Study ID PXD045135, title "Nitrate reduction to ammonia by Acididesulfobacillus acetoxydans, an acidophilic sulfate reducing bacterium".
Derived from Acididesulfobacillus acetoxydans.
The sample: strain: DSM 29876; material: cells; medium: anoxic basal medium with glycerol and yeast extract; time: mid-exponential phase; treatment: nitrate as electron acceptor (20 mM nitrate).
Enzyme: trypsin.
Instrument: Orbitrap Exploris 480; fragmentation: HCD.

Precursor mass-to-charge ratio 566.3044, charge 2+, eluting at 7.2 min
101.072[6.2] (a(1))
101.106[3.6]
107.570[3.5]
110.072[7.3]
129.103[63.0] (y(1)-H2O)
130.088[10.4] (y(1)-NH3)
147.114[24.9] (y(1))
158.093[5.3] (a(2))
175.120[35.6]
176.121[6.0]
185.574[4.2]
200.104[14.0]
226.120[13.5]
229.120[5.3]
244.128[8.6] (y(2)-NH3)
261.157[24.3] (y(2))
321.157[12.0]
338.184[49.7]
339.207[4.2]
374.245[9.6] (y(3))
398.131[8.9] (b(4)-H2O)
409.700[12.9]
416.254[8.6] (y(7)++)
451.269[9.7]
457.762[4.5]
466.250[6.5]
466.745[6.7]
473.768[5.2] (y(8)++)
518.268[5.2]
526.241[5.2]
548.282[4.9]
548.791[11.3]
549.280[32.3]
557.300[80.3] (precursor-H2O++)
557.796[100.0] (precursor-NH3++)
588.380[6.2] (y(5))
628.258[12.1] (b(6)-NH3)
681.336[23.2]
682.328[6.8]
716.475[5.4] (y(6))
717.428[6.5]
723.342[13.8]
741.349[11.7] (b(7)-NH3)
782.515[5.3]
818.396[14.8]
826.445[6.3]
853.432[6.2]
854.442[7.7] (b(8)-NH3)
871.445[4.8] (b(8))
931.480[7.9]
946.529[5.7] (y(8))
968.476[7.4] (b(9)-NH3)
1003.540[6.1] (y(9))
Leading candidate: QGDDKTILNK (99%)
Modifications: none
Molecular formula: C47H82N14O18
Monoisotopic mass: 1130.5932 Da
Cleavages seen: 8 of 9
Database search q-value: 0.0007
Protein match: ParE toxin of type II toxin-antitoxin system, parDE (DEACI_2556, A0A8S0Y3A9)
Organism: Acididesulfobacillus acetoxydans
Order not shown by the fragments: T6-I7